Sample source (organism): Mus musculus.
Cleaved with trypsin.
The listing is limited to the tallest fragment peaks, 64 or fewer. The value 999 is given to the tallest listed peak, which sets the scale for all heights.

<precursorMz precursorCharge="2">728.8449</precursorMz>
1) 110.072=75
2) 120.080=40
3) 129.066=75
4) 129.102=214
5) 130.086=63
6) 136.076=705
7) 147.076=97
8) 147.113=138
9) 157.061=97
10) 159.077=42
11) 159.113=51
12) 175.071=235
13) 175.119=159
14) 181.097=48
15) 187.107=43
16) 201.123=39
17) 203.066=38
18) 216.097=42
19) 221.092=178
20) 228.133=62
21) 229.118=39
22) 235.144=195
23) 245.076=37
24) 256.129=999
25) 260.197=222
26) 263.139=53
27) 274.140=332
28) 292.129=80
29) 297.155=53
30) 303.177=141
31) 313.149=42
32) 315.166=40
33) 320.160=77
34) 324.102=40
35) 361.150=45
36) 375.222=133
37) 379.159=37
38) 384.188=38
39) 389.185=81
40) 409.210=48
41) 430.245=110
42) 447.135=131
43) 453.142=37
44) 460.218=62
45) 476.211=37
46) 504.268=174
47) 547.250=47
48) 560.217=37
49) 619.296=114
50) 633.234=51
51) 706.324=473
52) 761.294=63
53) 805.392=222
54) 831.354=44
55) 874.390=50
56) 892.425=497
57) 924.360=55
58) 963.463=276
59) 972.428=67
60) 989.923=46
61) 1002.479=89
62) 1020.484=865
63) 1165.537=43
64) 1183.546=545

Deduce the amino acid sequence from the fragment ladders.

The precursor ion at m/z 728.8449 carries charge 2+, so its neutral mass is 1455.675 Da.

y ions read from the C-terminal end; the starting point is water plus a proton (19.018):
y1 147.113: +128.095 = K
y2 260.197: +113.084 = L/I
y3 375.222: +115.025 = D
y4 504.268: +129.046 = E
y5 619.296: +115.028 = D
y6 706.324: +87.028 = S
y7 805.392: +99.068 = V
y8 892.425: +87.033 = S
y9 963.463: +71.038 = A
y10 1020.484: +57.021 = G
y11 1183.546: +163.062 = Y
From the last y ion up to MH+: 273.14 = a stretch that the mass alone does not identify

b ladder (N-terminus first), start = proton (1.007):
b2 175.071: +174.064 = a mass that would fit S + S
b3 274.140: +99.069 = V

Sequence with mass gaps: {174.064}VYGASVSDEDLK. Leu and Ile weigh the same, so both are written L.

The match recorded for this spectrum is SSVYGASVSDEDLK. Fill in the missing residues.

SS accounts for the 174.064 gap (calc. 174.064).
Calculated mass 1455.673 Da; observed 1455.675 Da.

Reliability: 99%
What each peak is:
129.066: int(GA)
129.102: y1-H2O
130.086: y1-NH3
136.076: immonium Y
147.076: a2
147.113: y1
157.061: b2-H2O
159.077: int(AS)
159.113: int(SV-CO)
175.071: b2
187.107: int(SV)
201.123: int(DL-CO)
203.066: int(SD)
216.097: int(GAS)
221.092: int(YG)
229.118: int(DL)
235.144: int(VY-CO)
245.076: int(DE)
256.129: b3-H2O
260.197: y2
263.139: int(VY)
274.140: b3
292.129: int(YGA)
315.166: int(GASV)
320.160: int(VYG)
375.222: y3
379.159: int(YGAS)
447.135: int(SDED)
476.211: b5-H2O
504.268: y4
547.250: b6-H2O
619.296: y5
706.324: y6
805.392: y7
892.425: y8
963.463: y9
1002.479: y10-H2O
1020.484: y10
1165.537: y11-H2O
1183.546: y11